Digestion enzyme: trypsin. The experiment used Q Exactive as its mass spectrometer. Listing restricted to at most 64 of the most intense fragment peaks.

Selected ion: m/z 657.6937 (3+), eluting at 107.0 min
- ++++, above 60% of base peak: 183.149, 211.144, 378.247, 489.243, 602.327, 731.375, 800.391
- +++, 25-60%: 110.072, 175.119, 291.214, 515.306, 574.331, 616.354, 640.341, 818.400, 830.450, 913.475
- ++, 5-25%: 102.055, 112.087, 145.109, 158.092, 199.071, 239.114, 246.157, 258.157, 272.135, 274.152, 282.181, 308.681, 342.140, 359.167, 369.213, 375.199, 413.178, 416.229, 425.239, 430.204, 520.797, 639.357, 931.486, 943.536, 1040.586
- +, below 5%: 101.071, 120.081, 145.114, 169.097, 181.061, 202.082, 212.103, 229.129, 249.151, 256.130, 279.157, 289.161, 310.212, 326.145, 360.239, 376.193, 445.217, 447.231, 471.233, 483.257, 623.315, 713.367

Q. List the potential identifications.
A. (+144.10)-ETNLESLPLVDTHSK(+144.10), 0.99

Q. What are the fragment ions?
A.
m/z 378.247: y2
m/z 183.149: internal-LP-CO
m/z 731.375: b5
m/z 800.391: b6-H2O
m/z 211.144: internal-LP
m/z 602.327: b4
m/z 489.243: b3
m/z 818.400: b6
m/z 616.354: y4
m/z 110.072: Imm-H
m/z 291.214: y1
m/z 515.306: y3
m/z 574.331: a4
m/z 830.450: y6
m/z 913.475: b7-H2O
m/z 308.681: y4++
m/z 102.055: Imm-E
m/z 145.109: intact tag
m/z 258.157: y3++
m/z 1040.586: y8
m/z 425.239: internal-PLVD
m/z 520.797: y8++
m/z 931.486: b7
m/z 274.152: b1
m/z 375.199: b2
m/z 246.157: a1
m/z 943.536: y7
m/z 239.114: internal-TH
m/z 310.212: internal-PLV
m/z 249.151: y3-H2O++
m/z 360.239: y2-H2O
m/z 326.145: internal-THS
m/z 471.233: b3-H2O

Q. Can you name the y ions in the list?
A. y1, y2, y3, y4, y6, y7 and y8.

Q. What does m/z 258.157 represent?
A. The annotation at m/z 258.157 is y3++, which stands for the last 3 residues (HSK), charge 2+.

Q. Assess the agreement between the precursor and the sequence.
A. From the calculated m/z, 657.6927, an error of +1.5 ppm follows.

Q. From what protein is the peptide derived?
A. Vimentin (Vim, P20152), residues 425 to 439.